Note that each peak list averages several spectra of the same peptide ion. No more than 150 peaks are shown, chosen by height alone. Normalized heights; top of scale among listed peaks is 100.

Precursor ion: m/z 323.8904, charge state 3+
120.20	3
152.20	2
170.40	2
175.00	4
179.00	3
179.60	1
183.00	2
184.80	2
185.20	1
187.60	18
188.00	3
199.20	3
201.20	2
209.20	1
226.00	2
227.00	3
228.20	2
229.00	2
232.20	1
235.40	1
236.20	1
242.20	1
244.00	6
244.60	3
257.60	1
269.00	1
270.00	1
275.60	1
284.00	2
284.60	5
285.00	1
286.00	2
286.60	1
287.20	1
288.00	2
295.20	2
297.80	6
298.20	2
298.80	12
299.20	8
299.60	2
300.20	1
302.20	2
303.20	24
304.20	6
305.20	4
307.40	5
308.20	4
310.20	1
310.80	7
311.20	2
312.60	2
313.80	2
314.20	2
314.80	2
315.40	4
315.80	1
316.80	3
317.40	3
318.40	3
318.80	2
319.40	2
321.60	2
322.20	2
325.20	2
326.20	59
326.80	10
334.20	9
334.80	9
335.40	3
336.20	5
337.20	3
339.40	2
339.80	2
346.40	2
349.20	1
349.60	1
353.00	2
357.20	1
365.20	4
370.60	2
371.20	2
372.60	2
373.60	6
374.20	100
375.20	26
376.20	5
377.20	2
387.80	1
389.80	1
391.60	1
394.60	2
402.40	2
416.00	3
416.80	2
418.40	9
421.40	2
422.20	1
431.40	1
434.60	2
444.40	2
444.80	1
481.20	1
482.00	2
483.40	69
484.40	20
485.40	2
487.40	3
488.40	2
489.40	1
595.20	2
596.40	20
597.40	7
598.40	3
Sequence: LLQKIAKR (0.98)
PTMs: none | Matched intensity: 49% | From protein: Ras-associating and dilute domain-containing protein (radil, A7UA95) | Protein's organism: Danio rerio
Fragment matches: 374.20 -> y3, 483.40 -> b4, 375.20 -> y3 M+1, 303.20 -> y2, 596.40 -> b5, 484.40 -> b4 M+1, 187.60 -> y3++, 298.80 -> b5++, 334.20 -> b6++, 597.40 -> b5 M+1, 487.40 -> y4

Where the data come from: Sample organism: Danio rerio. Peptides were fragmented with CID. MS2 resolution: low (0.5 m/z tolerance).